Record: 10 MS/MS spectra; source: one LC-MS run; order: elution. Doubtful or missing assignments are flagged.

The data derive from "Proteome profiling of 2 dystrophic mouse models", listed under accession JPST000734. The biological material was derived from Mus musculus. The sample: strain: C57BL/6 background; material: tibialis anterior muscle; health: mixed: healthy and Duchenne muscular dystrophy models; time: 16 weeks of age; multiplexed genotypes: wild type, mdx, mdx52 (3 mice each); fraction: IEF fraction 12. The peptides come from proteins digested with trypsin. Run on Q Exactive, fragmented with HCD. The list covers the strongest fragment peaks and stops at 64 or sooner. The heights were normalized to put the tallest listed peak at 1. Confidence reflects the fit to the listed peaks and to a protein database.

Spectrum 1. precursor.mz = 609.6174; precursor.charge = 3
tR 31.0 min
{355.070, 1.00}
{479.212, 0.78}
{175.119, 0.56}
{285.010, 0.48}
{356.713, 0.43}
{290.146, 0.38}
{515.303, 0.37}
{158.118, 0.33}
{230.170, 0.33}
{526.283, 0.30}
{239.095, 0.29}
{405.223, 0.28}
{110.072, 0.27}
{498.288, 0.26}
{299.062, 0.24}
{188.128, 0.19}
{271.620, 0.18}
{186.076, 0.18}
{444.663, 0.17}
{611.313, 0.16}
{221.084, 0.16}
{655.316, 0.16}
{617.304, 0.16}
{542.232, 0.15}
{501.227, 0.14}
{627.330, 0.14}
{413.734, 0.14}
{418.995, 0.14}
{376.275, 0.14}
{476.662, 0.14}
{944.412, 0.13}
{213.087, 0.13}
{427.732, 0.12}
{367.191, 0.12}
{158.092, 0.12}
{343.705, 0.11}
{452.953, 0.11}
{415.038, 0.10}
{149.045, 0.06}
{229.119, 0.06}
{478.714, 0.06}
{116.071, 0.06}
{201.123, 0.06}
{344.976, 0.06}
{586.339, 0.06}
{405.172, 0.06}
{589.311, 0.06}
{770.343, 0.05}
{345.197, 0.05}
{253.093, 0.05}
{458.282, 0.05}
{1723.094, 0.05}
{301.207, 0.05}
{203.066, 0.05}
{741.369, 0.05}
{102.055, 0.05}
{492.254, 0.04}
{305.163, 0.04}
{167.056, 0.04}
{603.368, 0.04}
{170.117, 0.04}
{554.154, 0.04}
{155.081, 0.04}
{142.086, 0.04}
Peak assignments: y(1) = 175.119, y(2) = 290.146, intact tag = 230.170, b(4) = 526.283, imm. H = 110.072, a(4) = 498.288, y(4)++ = 271.620, y(5) = 655.316, y(4) = 542.232, b(5) = 627.330, b(8) = 944.412, y(1)-NH3 = 158.092, y(3) = 405.172, y(6) = 770.343, b(1) = 301.207
Best candidate: (tmt)-AD(-h2o)GATSDDLDLHDDR, probability 85%
Modifications: a TMT 6/10/11-plex tag on the N-terminus and dehydration on D2
Precursor error: +1.2 ppm
Taxon: Mus musculus
Measured neutral mass: 1825.830 Da
Residues whose order the peaks leave open: D2-A4, S6-D8

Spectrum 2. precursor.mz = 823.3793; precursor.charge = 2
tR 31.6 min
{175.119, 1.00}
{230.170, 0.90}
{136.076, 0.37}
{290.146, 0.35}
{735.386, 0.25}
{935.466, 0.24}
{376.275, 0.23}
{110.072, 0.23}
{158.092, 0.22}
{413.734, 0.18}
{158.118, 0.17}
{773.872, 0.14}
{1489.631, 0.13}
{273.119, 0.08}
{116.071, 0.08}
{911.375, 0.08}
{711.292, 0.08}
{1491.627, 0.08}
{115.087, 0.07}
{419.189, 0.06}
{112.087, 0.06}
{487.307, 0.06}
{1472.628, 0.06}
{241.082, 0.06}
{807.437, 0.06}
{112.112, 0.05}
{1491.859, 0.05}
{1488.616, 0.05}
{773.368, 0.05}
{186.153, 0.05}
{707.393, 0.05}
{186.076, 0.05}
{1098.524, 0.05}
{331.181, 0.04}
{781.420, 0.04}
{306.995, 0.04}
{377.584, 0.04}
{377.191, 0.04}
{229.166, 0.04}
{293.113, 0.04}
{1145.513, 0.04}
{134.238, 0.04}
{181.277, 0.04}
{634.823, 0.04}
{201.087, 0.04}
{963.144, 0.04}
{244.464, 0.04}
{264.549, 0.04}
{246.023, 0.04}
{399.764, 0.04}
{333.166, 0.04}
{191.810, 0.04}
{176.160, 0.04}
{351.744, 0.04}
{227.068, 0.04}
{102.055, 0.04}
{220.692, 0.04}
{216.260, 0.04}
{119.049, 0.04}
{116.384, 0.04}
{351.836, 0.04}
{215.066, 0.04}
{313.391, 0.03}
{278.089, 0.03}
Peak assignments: y(1) = 175.119, intact tag = 230.170, imm. Y = 136.076, y(2) = 290.146, b(3) = 735.386, b(5) = 935.466, y(1)-NH3 = 158.092, y(2)-NH3 = 273.119, y(7) = 911.375, y(5) = 711.292, y(3) = 419.189, imm. R-NH3 = 112.087, a(3) = 707.393, b(6) = 1098.524, internal EY = 293.113, internal AE = 201.087, imm. E = 102.055
Best candidate: (tmt)-NYK(succ)AEYEEDR, probability 90%
Modifications: a TMT 6/10/11-plex tag on the N-terminus and succinylation on K3
Precursor error: -1.8 ppm
Taxon: Mus musculus
Measured neutral mass: 1644.744 Da
Residues whose order the peaks leave open: N1-K3, A4-E5

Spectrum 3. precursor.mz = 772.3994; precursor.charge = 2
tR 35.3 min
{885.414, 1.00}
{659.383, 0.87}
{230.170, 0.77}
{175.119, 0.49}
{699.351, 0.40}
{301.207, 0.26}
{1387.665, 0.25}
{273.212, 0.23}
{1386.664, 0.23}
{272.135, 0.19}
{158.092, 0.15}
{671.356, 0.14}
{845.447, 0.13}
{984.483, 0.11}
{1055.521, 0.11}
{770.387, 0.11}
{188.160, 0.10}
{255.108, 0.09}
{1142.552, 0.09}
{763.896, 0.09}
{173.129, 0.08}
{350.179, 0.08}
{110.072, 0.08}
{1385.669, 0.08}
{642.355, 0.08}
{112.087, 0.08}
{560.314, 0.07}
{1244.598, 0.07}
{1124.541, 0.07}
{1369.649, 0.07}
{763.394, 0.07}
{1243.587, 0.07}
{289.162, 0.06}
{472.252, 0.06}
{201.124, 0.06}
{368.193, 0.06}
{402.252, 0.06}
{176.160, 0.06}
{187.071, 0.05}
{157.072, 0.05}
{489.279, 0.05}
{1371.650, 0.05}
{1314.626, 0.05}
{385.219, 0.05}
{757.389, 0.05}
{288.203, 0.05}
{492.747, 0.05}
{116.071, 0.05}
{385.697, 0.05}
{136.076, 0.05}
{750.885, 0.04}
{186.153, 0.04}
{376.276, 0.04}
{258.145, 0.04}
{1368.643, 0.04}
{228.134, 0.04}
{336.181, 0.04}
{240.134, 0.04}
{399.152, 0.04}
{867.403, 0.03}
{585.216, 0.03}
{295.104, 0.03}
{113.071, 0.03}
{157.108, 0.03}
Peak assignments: b(7) = 885.414, y(6) = 659.383, intact tag = 230.170, y(1) = 175.119, b(5) = 699.351, b(1) = 301.207, a(1) = 273.212, y(2)-NH3 = 272.135, y(1)-NH3 = 158.092, a(5) = 671.356, y(8) = 845.447, b(8) = 984.483, b(9) = 1055.521, b(6) = 770.387, b(10) = 1142.552, precursor-H2O++ 13C = 763.896, internal SL-CO = 173.129, y(6)-NH3 = 642.355, imm. R-NH3 = 112.087, y(5) = 560.314, y(12) 13C = 1244.598, b(10)-H2O = 1124.541, precursor-H2O++ = 763.394, y(12) = 1243.587, y(2) = 289.162, y(4)-NH3 = 472.252, internal SL = 201.124, b(2) = 402.252, internal AD = 187.071, y(4) = 489.279, y(3)-NH3 = 385.219, y(7)-NH3 = 757.389, internal VAS = 258.145, internal LN = 228.134, internal VAS-H2O = 240.134, internal TD(-h2o)AE = 399.152, b(7)-H2O = 867.403, y(1)-H2O = 157.108
Best candidate: (tmt)-ATD(-h2o)AEADVASLNR, probability 40%; (tmt)-AT(-h2o)DAEADVASLNR, probability 40%; (tmt)-ATDAE(-h2o)ADVASLNR, probability 5%
Measured neutral mass: 1542.784 Da

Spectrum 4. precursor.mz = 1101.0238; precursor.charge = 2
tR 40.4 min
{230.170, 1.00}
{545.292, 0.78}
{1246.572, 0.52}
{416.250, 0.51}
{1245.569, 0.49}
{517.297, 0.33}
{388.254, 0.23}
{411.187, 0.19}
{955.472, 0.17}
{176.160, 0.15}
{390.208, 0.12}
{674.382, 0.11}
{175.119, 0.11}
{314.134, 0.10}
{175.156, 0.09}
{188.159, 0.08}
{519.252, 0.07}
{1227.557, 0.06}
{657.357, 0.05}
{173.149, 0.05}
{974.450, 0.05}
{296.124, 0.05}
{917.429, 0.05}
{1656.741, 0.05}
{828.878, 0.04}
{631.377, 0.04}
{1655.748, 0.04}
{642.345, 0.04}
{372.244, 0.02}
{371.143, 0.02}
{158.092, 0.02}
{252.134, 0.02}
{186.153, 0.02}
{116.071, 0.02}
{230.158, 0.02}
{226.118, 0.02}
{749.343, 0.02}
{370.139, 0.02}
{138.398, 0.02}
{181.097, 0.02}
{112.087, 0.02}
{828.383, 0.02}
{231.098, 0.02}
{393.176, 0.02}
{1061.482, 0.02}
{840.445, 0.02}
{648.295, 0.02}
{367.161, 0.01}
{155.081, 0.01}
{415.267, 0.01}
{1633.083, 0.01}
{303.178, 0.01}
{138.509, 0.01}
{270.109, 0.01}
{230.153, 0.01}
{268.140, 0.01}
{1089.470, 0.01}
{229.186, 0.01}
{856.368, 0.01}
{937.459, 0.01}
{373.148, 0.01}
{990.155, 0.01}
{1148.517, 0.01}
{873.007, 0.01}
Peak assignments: intact tag = 230.170, b(2) = 545.292, y(12) 13C = 1246.572, b(1) = 416.250, y(12) = 1245.569, a(2) = 517.297, a(1) = 388.254, internal PPTD = 411.187, b(6) = 955.472, y(3) = 390.208, y(1) = 175.119, internal PTD = 314.134, y(4) = 519.252, y(12)-H2O = 1227.557, y(9) = 974.450, internal PTD-H2O = 296.124, y(8) = 917.429, y(16) 13C = 1656.741, y(16)++ 13C = 828.878, y(16) = 1655.748, b(3) = 642.345, y(1)-NH3 = 158.092, internal GPA = 226.118, y(6) = 749.343, imm. R-NH3 = 112.087, y(16)++ = 828.383, internal TE = 231.098, y(10) = 1061.482, b(5) = 840.445, y(5) = 648.295, internal GP = 155.081, y(2) = 303.178, b(6)-H2O = 937.459, y(11) = 1148.517
Best candidate: (tmt)-WEPPTDPSSGPATEESQR at M+1, probability 99%
Modifications: a TMT 6/10/11-plex tag on the N-terminus
Taxon: Mus musculus
Measured neutral mass: 2200.033 Da (M+1 peak)
Residues whose order the peaks leave open: P4-T5, P11-A12

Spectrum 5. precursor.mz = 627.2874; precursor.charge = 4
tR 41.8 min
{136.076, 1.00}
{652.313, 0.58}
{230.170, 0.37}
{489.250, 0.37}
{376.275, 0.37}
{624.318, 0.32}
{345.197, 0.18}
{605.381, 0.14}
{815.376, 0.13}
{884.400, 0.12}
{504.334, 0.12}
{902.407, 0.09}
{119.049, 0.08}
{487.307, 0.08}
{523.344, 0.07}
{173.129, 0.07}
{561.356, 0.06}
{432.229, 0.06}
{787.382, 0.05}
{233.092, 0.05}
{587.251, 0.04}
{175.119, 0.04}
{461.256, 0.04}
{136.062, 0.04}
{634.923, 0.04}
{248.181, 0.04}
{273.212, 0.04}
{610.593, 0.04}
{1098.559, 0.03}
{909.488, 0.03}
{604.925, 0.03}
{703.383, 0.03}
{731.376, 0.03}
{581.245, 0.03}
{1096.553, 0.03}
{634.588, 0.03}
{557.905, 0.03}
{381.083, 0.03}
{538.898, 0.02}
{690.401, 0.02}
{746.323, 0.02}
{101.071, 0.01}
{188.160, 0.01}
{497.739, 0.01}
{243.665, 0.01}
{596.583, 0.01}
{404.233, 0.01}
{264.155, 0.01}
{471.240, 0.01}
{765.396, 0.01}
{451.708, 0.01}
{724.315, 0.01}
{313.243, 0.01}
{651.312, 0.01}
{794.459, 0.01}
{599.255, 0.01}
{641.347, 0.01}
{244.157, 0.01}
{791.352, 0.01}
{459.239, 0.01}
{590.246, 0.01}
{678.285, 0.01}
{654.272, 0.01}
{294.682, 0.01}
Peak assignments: imm. Y = 136.076, b(4) = 652.313, intact tag = 230.170, b(3) = 489.250, y(1) = 376.275, a(4) = 624.318, b(1) = 345.197, y(3) = 605.381, b(5) = 815.376, b(6)-H2O = 884.400, y(2) = 504.334, b(6) = 902.407, y(2)-NH3 = 487.307, b(2) = 432.229, a(5) = 787.382, y(9)-NH3++ = 587.251, a(3) = 461.256, y(12)++ = 746.323, imm. Q = 101.071, a(2) = 404.233, b(3)-H2O = 471.240, y(6)++ = 451.708, y(2)-NH3++ = 244.157, y(3)-NH3++ = 294.682
Best candidate: (tmt)-DSGYYSLTAENSSGSDTQK(tmt), carrying a calcium ion in place of two protons (+37.947 Da) at an undetermined site, probability 90%
Taxon: Mus musculus
Measured neutral mass: 2505.120 Da

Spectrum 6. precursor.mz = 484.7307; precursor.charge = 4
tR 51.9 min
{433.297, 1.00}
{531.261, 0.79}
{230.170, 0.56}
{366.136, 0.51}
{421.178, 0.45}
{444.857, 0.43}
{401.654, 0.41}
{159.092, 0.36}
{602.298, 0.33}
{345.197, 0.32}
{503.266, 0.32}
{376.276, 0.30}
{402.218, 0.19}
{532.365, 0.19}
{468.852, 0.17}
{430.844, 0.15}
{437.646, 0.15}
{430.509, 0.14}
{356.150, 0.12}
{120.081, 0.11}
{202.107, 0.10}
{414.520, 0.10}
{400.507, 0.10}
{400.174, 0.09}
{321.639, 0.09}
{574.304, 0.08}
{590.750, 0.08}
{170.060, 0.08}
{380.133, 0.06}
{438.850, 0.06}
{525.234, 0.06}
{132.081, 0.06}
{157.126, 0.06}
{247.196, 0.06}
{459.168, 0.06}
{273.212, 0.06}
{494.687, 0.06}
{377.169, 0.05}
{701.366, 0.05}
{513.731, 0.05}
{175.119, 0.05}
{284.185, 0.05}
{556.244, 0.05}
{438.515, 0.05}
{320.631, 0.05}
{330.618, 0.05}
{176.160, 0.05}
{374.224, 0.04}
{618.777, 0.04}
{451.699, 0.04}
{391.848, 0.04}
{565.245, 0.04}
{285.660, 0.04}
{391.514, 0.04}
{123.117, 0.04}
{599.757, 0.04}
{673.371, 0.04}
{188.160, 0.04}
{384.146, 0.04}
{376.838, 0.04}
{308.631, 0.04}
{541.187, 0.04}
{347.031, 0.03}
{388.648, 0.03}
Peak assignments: y(2) = 433.297, b(3) = 531.261, intact tag = 230.170, imm. W = 159.092, b(4) = 602.298, b(1) = 345.197, a(3) = 503.266, y(1) = 376.276, b(2) = 402.218, y(3) = 532.365, imm. F = 120.081, a(4) = 574.304, y(7)++ = 525.234, b(5) = 701.366, a(2) = 374.224, y(6)++ = 451.699, a(5) = 673.371
Best candidate: (tmt)-DGEAVWFGC(cam)DVGK(tmt) + a calcium ion in place of two protons (+37.947 Da) (site open), probability 90%
Taxon: Mus musculus
Measured neutral mass: 1934.894 Da

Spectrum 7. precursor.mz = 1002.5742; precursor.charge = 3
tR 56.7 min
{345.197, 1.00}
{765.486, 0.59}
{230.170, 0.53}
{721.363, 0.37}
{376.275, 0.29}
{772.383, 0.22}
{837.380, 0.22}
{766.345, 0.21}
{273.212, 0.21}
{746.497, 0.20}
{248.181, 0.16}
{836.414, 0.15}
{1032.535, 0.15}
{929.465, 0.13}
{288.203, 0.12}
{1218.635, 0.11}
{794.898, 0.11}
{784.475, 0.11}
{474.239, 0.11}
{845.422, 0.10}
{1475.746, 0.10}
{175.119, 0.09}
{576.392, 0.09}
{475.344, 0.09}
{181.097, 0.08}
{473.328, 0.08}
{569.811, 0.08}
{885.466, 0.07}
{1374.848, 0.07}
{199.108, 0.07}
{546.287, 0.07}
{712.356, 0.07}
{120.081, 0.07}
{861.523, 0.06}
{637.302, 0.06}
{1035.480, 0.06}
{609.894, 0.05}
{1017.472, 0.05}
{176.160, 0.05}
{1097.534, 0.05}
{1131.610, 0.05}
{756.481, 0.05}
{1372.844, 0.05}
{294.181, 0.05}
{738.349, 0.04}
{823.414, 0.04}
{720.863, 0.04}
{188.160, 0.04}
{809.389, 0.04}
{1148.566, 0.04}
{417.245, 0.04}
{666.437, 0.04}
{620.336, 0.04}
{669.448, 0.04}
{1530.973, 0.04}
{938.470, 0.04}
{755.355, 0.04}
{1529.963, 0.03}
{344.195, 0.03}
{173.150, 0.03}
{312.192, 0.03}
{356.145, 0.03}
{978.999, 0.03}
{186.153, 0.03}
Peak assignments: b(1) = 345.197, y(10)++ = 765.486, intact tag = 230.170, y(1) = 376.275, b(5) = 837.380, b(4) = 766.345, y(5) = 746.497, internal PTIK(tmt)D = 784.475, b(2) = 474.239, b(11) = 1475.746, y(3) = 576.392, y(2) = 475.344, internal PT-H2O = 181.097, internal PT = 199.108, y(6) = 861.523, b(3) = 637.302, b(7) = 1035.480, y(7)++ = 609.894, b(7)-H2O = 1017.472, y(10)-H2O++ = 756.481, internal PTI-H2O = 294.181, a(4) = 738.349, a(5) = 809.389, b(8) = 1148.566, y(8)++ = 666.437, internal PTIK(tmt) = 669.448, y(10) 13C = 1530.973, y(10) = 1529.963, internal PTI = 312.192
Best candidate: (tmt)-DEYEAPTIVLDPTIK(tmt)DGLTVK(tmt) at M+1, probability 99%
Modifications: a TMT 6/10/11-plex tag on the N-terminus, a TMT 6/10/11-plex tag on K15 and a TMT 6/10/11-plex tag on K21
Taxon: Mus musculus
Measured neutral mass: 3004.701 Da (M+1 peak)
Residues whose order the peaks leave open: P6-T7, V9-D11, P12-T13, G17-L18

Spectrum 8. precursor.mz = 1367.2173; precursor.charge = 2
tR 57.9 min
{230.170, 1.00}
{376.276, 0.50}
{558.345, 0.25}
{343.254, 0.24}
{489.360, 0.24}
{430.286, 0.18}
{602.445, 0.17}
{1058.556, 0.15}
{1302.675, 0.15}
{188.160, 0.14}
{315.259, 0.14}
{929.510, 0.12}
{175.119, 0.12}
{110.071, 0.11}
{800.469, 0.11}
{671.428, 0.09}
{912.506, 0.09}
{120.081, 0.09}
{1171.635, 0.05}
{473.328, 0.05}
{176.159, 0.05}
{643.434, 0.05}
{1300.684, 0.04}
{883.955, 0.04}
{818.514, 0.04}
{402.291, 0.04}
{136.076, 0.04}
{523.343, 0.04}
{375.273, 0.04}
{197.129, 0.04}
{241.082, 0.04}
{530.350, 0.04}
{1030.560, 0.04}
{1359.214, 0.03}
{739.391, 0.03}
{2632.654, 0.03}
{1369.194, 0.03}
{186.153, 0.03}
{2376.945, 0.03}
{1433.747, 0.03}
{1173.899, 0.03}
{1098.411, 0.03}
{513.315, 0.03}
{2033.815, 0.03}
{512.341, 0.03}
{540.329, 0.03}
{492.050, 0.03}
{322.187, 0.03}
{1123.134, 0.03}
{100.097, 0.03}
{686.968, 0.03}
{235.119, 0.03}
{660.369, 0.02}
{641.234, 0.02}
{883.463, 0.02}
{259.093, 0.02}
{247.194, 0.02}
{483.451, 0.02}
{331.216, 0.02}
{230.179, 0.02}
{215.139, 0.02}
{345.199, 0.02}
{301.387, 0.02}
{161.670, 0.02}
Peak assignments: intact tag = 230.170, y(1) = 376.276, b(3) = 558.345, b(1) = 343.254, y(2) = 489.360, b(2) = 430.286, y(3) = 602.445, b(7) = 1058.556, a(1) = 315.259, b(6) = 929.510, b(5) = 800.469, b(4) = 671.428, b(8) = 1171.635, a(4) = 643.434, b(9) = 1300.684, y(5) = 818.514, a(2) = 402.291, internal EE-H2O = 241.082, a(3) = 530.350, a(7) = 1030.560, b(3)-H2O = 540.329, internal EE = 259.093
Best candidate: (tmt)-LSQLEEELEEEQNNSELLK(tmt) at M+1, probability 75%; (tmt)-LSQLEEELEEEQNN(deam)SELLK(tmt), probability 15%; (tmt)-LSQLEEELEEEQN(deam)NSELLK(tmt), probability 5%
Taxon: Mus musculus
Measured neutral mass: 2732.420 Da (M+1 peak)

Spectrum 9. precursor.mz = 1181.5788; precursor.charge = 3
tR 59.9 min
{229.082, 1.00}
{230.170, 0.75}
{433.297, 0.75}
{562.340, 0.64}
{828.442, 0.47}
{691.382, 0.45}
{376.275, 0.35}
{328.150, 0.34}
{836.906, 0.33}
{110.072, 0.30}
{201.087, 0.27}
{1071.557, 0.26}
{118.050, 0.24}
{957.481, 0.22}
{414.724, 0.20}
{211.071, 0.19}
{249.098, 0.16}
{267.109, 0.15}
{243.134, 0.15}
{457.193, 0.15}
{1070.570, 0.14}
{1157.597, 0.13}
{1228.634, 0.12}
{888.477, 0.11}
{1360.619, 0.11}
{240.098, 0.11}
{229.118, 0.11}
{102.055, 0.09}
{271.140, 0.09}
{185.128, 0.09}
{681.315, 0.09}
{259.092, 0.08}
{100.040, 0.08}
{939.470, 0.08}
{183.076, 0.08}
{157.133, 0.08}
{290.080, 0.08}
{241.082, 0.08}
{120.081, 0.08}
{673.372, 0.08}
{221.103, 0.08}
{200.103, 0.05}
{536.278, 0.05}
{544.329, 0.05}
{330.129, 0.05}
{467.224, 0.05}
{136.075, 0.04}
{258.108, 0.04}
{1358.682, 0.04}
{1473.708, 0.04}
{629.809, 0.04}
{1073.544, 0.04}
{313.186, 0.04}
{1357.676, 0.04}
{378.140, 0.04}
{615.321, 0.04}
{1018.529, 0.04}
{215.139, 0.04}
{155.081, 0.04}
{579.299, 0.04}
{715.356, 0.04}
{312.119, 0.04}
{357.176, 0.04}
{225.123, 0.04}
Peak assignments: intact tag = 230.170, y(2) = 433.297, y(3) = 562.340, y(5) = 828.442, y(4) = 691.382, y(1) = 376.275, b(11)++ = 836.906, imm. H = 110.072, internal EA = 201.087, b(6) = 1071.557, y(6) = 957.481, y(5)++ = 414.724, internal EH-H2O = 249.098, internal EH = 267.109, internal EL = 243.134, y(7) = 1070.570, y(8) = 1157.597, y(9) = 1228.634, b(8) = 1360.619, internal EQ-H2O = 240.098, internal VE = 229.118, imm. E = 102.055, internal QAA = 271.140, internal AL = 185.128, internal EE = 259.092, y(6)-H2O = 939.470, internal EA-H2O = 183.076, internal AL-CO = 157.133, internal C(cam)E = 290.080, internal EE-H2O = 241.082, y(4)-H2O = 673.372, internal QA = 200.103, b(6)++ = 536.278, y(3)-H2O = 544.329, internal EEA = 330.129, internal SLEH = 467.224, internal EQ = 258.108, y(10) 13C = 1358.682, b(9) = 1473.708, internal LQA = 313.186, y(10) = 1357.676, internal EL-CO = 215.139, y(8)++ = 579.299, internal EEA-H2O = 312.119, internal VEQ = 357.176, internal EL-H2O = 225.123
Best candidate: (tmt)-QVEQEK(succ)C(cam)ELQAALEEAEASLEHEEGK(tmt), probability 45%; (tmt)-QVEQEK(succ)C(cam)EIQAALEEAEASLEHEEGK(tmt), probability 45%
Measured neutral mass: 3541.715 Da

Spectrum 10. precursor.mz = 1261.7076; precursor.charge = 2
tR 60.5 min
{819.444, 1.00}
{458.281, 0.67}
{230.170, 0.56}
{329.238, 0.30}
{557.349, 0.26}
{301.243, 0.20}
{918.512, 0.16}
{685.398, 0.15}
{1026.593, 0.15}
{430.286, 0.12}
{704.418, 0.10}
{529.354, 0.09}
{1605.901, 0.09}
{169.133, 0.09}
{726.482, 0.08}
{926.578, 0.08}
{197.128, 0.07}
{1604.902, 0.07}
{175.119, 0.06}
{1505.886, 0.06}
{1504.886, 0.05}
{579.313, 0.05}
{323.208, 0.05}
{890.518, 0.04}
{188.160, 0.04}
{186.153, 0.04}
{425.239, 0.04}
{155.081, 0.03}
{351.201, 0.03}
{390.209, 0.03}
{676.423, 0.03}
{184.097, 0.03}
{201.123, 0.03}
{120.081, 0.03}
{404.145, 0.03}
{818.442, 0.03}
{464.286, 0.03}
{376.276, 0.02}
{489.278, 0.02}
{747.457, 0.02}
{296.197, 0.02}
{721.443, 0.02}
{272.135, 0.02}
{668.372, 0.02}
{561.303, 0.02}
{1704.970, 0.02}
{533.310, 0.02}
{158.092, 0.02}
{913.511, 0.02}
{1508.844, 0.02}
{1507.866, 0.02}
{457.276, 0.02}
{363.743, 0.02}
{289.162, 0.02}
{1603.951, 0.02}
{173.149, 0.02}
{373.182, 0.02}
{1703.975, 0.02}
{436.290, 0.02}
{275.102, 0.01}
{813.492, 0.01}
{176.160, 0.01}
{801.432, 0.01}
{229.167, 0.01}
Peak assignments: b(5) = 819.444, b(2) = 458.281, intact tag = 230.170, b(1) = 329.238, b(3) = 557.349, a(1) = 301.243, b(6) = 918.512, y(6) = 685.398, y(8) = 1026.593, a(2) = 430.286, b(4) = 704.418, a(3) = 529.354, y(14) 13C = 1605.901, internal VP-CO = 169.133, internal VP = 197.128, y(14) = 1604.902, y(1) = 175.119, internal PGPVLD = 579.313, a(6) = 890.518, internal K(succ)PV = 425.239, internal PG = 155.081, internal VPGP = 351.201, y(3) = 390.209, a(4) = 676.423, internal VT = 201.123, imm. F = 120.081, internal PGPVL = 464.286, y(4) = 489.278, internal PVV = 296.197, y(2)-NH3 = 272.135, y(6)-NH3 = 668.372, y(15) 13C = 1704.970, y(1)-NH3 = 158.092, y(7) = 913.511, y(2) = 289.162, y(3)-NH3 = 373.182, y(15) = 1703.975, b(5)-H2O = 801.432
Best candidate: (tmt)-VEVFDVPGPVLDLK(succ)PVVTNR, probability 90%
Modifications: a TMT 6/10/11-plex tag on the N-terminus and succinylation on K14
Precursor error: +0.5 ppm
Taxon: Mus musculus
Measured neutral mass: 2521.401 Da
Residues whose order the peaks leave open: P7-D12, P15-V16